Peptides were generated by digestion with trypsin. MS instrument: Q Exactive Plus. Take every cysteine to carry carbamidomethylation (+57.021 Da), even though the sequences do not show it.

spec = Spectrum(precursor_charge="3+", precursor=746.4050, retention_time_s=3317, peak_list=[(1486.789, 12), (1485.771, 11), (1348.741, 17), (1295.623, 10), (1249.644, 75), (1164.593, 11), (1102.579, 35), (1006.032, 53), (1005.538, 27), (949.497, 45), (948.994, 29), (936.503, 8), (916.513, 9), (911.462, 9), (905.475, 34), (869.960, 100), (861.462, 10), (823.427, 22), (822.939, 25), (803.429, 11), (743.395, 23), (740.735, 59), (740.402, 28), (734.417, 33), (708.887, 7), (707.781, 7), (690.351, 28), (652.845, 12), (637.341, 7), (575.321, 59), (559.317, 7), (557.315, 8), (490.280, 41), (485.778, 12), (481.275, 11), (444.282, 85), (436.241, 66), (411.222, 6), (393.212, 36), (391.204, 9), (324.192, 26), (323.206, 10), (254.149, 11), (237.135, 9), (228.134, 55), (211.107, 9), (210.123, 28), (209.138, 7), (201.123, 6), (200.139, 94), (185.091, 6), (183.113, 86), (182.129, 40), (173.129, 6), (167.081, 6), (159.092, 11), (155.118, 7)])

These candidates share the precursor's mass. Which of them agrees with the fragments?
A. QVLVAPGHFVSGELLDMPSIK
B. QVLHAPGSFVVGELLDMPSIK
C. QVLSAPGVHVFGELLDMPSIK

QVLSAPGVHVFGELLDMPSIK, listed as C. Count of matched b and y ions: 9 for A, 9 for B and 14 for C.

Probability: 0.99
Fragment assignments:
- y4, 444.282
- y5, 575.321
- y6, 690.351
- y7, 803.429
- y8, 916.513
- y10, 1102.579
- y11, 1249.644
- y13, 1485.771
- y13 2+, 743.395
- y16 2+, 869.960
- y17 2+, 905.475
- y18 2+, 948.994
- y19 2+, 1005.538
- b2, 228.134
- y5-H2O, 557.315
- y7-H2O 2+, 393.212
- y16-NH3 2+, 861.462
- b2-H2O, 210.123
- b2-NH3, 211.107
- b3-H2O, 323.206
- b3-NH3, 324.192
- b4-NH3, 411.222
- b5-H2O, 481.275
- b8-H2O, 734.417
- b9-H2O 2+, 436.241
- b10-H2O 2+, 485.778
- b11-H2O 2+, 559.317
- b13-NH3 2+, 652.845
- b14-H2O 2+, 708.887
- b16-H2O 2+, 822.939
- b16-NH3 2+, 823.427
- a2, 200.139
- precursor-H2O 3+, 740.402
- precursor-NH3 3+, 740.735
- PS-H2O internal, 167.081
- LS-CO internal, 173.129
- LS-H2O internal, 183.113
- PS internal, 185.091
- LS internal, 201.123
- VH-CO internal, 209.138
- VH internal, 237.135
- PGV internal, 254.149
- PGVHV internal, 490.280
- PGVHVF internal, 637.341
- y18 2+ M+1, 949.497
- y19 2+ M+1, 1006.032